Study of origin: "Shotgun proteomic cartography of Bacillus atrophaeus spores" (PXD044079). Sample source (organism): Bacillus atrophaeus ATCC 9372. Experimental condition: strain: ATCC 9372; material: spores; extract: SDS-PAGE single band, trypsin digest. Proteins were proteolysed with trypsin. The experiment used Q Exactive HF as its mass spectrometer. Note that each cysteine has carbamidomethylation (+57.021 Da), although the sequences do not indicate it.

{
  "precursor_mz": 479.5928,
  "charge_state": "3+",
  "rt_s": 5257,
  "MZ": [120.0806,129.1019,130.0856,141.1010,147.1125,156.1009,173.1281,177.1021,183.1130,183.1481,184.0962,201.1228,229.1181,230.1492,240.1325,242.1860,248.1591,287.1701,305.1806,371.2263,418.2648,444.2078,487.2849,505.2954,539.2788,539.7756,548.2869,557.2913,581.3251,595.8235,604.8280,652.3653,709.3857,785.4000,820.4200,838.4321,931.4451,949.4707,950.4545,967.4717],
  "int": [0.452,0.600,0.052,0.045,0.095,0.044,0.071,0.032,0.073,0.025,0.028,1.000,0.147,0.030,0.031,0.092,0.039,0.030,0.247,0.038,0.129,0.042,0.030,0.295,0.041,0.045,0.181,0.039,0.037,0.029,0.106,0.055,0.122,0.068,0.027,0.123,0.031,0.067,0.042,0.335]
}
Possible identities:
#1 DLLKEEGFSLGTK (secure, 99%)
Modifications: none; Elemental formula: C64H105N15O22; Calculated monoisotopic mass: 1435.7559 Da; Matched intensity: 89%; Cleavages seen: 11 of 12; From protein: Stage V sporulation protein AD (BATR1942_09985, A0ABM5LYG5); Residues: 245-257; Stretches of unproven order: D1-L2
Marked peaks:
Imm-F: 120.0806
y1-18: 129.1019
y1-17: 130.0856
y1: 147.1125
a2: 201.1228
b2: 229.1181
y2-18: 230.1492
internal LK: 242.1860
y2: 248.1591
y3-18: 287.1701
y3: 305.1806
internal LKE: 371.2263
y4: 418.2648
internal KEEG: 444.2078
y5-18: 487.2849
y5: 505.2954
y10-18(2+): 539.2788
y10-17(2+): 539.7756
y10(2+): 548.2869
b5-18: 581.3251
y11-18(2+): 595.8235
y11(2+): 604.8280
y6: 652.3653
y7: 709.3857
b7: 785.4000
y8-18: 820.4200
y8: 838.4321
y9: 967.4717